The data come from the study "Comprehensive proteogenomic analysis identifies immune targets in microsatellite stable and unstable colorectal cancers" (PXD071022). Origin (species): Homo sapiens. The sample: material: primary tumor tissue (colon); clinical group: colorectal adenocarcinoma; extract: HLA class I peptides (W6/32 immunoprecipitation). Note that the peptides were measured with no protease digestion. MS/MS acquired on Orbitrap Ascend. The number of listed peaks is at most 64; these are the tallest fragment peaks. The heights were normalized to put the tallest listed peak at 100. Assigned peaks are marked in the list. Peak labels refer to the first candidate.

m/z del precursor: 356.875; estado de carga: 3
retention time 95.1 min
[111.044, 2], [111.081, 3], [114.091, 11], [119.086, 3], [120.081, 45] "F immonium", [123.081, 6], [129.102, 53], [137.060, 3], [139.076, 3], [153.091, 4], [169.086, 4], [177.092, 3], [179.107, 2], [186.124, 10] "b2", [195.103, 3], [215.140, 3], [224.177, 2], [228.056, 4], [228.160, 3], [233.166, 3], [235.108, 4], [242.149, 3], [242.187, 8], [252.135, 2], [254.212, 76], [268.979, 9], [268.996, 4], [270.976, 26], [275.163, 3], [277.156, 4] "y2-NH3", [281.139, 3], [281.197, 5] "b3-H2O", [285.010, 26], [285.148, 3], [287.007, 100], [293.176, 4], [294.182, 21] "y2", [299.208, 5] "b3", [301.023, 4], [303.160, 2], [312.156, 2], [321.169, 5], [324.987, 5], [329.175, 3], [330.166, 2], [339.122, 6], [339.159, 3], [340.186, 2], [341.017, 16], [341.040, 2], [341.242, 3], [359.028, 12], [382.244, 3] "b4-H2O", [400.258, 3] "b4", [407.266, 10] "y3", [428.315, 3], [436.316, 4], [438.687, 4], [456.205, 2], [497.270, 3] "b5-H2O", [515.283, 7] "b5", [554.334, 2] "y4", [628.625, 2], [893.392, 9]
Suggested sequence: GKITDFIKF - near certain, 99%
Modifications: none; Bond coverage: 6 of 8; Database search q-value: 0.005; Protein match: Small ribosomal subunit protein eS4, X isoform (RPS4X, P62701); Neutral mass: 1067.603 Da; Order not fixed by the main ion series: G1-K2, K8-F9